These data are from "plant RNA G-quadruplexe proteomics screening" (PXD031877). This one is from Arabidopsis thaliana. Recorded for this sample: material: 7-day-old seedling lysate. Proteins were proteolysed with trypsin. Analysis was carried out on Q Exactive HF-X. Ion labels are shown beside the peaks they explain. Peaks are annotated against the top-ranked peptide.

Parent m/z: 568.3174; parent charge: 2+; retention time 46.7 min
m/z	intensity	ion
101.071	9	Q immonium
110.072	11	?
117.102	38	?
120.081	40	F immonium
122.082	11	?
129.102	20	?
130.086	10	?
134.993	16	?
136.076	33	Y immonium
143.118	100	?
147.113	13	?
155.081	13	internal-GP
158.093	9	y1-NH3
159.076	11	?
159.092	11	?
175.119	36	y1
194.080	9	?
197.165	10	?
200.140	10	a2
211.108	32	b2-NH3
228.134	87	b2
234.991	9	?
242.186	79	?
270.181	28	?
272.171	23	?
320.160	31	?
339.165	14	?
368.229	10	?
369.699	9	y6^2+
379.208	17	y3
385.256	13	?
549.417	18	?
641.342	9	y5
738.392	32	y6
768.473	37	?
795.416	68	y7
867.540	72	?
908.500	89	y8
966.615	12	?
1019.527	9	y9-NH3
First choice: VQLGPYVFGR
Probability: 0.99
PTMs: none | Formula: C54H82N14O13 | Intensity explained: 45% | Cleavages seen: 6 of 9 | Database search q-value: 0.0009 | Measured neutral mass: 1134.620 Da | Residues the ladder does not order: V1-Q2, Y6-V7, F8-G9